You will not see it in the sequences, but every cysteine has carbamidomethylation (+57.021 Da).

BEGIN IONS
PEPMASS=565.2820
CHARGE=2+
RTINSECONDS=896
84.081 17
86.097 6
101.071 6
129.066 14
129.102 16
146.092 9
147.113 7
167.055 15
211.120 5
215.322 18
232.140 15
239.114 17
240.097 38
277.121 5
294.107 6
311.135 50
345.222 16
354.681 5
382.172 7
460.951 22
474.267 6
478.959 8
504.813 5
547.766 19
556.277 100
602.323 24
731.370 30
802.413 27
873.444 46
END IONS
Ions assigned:
232.140	y2 +GR
345.222	y3 +L
474.267	y4 +E
602.323	y5 +Q
731.370	y6 +E
802.413	y7 +A
873.444	y8 +A
239.114	b2-H2O
240.097	b2-NH3
311.135	b3-NH3
382.172	b4-NH3
101.071	a1
556.277	precursor-H2O²⁺
86.097	L/I immonium
Rank 1: QQAAEQELGR
Chance of being right: 99%
Other possibilities: none close
Molecular formula: C45H76N16O18
Monoisotopic mass: 1128.5523 Da
Precursor mass error: -2.6 ppm
Bond coverage: 7 of 9
Neutral mass: 1128.549 Da
Order not shown by the fragments: G9-R10

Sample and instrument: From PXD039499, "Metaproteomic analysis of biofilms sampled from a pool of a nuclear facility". Conditions of this sample: organism: biofilm bacterial community (Sphingomonas, Caulobacter, Acidovorax); material: biofilm scraped from pool wall; setting: storage pool for radioactive materials in a nuclear facility. Proteolysis was carried out with trypsin. What were the spectra measured on? Q Exactive HF.